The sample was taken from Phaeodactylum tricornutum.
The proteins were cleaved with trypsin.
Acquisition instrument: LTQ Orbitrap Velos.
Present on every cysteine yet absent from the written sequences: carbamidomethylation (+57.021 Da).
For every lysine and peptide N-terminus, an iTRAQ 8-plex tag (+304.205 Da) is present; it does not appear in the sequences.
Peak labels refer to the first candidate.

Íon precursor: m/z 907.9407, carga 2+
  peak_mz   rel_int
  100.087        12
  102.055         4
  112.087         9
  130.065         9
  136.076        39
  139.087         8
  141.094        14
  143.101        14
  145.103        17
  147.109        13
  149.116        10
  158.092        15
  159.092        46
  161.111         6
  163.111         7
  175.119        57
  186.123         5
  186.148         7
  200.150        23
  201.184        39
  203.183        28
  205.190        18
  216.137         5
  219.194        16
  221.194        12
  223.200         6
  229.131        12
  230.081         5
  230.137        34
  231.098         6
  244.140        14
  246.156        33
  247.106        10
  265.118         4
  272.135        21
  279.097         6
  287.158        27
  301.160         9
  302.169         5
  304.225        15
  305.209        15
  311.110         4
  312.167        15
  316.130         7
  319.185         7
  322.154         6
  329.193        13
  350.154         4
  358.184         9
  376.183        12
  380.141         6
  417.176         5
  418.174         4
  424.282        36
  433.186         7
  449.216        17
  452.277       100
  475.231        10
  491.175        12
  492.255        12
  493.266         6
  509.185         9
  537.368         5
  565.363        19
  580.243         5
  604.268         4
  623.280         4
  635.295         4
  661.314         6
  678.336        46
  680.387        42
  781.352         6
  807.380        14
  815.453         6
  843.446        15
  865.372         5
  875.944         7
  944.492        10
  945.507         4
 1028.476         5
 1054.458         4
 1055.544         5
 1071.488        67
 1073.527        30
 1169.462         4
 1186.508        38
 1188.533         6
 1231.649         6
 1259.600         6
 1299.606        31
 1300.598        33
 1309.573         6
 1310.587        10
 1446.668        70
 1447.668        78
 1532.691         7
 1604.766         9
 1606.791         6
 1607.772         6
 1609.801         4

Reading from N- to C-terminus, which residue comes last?
Arginine [R].

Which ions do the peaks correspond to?
E immonium = 102.06 | R-NH3 immonium = 112.09 | Y immonium = 136.08 | y1-NH3+ = 158.09 | W immonium = 159.09 | y1+ = 175.12 | y2-NH3+ = 229.13 | y2+ = 246.16 | whole tag = 305.21 | y3-CH4SO+ = 329.19 | internal DYT = 380.14 | internal TEW = 417.18 | a1+ = 424.28 | b1+ = 452.28 | y4-CH4SO+ = 492.26 | internal DYTE = 509.19 | a2+ = 537.37 | b2+ = 565.36 | b3+ = 680.39 | a4+ = 815.45 | b4+ = 843.45 | b5+ = 944.49 | b6-H2O+ = 1055.54 | b6+ = 1073.53 | y9-CH4SO+ = 1186.51 | b7+ = 1259.60

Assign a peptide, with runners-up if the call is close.
FIDYTEWYM[Oxidation]AR [0.99]

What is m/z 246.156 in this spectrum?
The peak at m/z 246.156 is y2+: the last 2 residues (AR), charge 1+.

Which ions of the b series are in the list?
b1, b2, b3, b4, b5, b6 and b7.

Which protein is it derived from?
Uncharacterized protein (PHATR_46917, B5Y470), residues 104 to 114.